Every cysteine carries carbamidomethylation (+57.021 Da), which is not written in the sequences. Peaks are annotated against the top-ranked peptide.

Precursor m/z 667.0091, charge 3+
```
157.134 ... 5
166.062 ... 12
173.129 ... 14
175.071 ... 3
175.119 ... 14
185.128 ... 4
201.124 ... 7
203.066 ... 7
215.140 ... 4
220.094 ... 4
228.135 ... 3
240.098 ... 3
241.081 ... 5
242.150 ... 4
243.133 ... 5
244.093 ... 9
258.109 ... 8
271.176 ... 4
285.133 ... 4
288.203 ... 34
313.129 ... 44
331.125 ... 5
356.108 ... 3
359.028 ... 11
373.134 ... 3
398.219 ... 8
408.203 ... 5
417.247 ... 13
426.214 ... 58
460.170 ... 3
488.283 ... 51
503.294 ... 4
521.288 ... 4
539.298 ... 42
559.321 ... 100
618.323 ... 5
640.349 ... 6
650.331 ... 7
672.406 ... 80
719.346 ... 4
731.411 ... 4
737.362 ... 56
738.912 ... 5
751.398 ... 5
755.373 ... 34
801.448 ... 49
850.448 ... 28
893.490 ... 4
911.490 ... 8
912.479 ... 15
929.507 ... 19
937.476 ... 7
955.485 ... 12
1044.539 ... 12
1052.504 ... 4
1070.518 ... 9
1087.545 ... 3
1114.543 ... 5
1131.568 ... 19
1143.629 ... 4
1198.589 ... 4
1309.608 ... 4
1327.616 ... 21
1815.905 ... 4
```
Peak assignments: 559.321 = y5, 672.406 = y6, 426.214 = b3, 737.362 = b6-H2O, 488.283 = y4, 801.448 = y7, 313.129 = b2, 539.298 = b4, 288.203 = y2, 755.373 = b6, 850.448 = b7-H2O, 1327.616 = b11, 929.507 = y8, 1131.568 = y10, 912.479 = y8-NH3, 175.119 = y1, 173.129 = internal-SL-CO, 417.247 = y3, 166.062 = b1, 1044.539 = y9, 955.485 = b8, 1070.518 = b9, 244.093 = internal-DQ, 258.109 = internal-QE, 398.219 = a3, 911.490 = y8-H2O, 203.066 = internal-SD, 937.476 = b8-H2O, 201.124 = internal-SL, 650.331 = b5-H2O, 408.203 = b3-H2O, 157.134 = internal-LA-CO, 331.125 = internal-SDQ, 243.133 = internal-LE, 1114.543 = y10-NH3, 271.176 = y2-NH3, 185.128 = internal-LA, 215.140 = internal-LE-CO, 1052.504 = b9-H2O, 1309.608 = b11-H2O, 285.133 = a2, 521.288 = b4-H2O, 373.134 = internal-DQE, 460.170 = internal-SDQE, 240.098 = internal-QE-H2O, 175.071 = internal-SD-CO
Leading candidate: (fo)-HFLLESLSDQELAAELR (probable)
Calculated mass: 1998.0058 Da; Precursor error: -0.2 ppm; Source protein: Uncharacterized protein (SMACR_03000, A0A8S8ZX57); Protein positions: 230-246; Neutral mass: 1998.005 Da; Residues whose order the peaks leave open: E5-S6

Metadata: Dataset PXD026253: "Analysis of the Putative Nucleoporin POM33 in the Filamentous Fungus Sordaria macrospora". Organism(s): Sordaria macrospora. Recorded for this sample: material: mycelium; medium: biomalt maize medium (BMM), liquid; time: 3 days growth; extract: anti-TagRFP-T pulldown, in-gel tryptic digest. Protease: trypsin. Instrument of acquisition: Q Exactive HF. Fragment peaks have been charge-reduced to 1+ wherever their charge could be determined.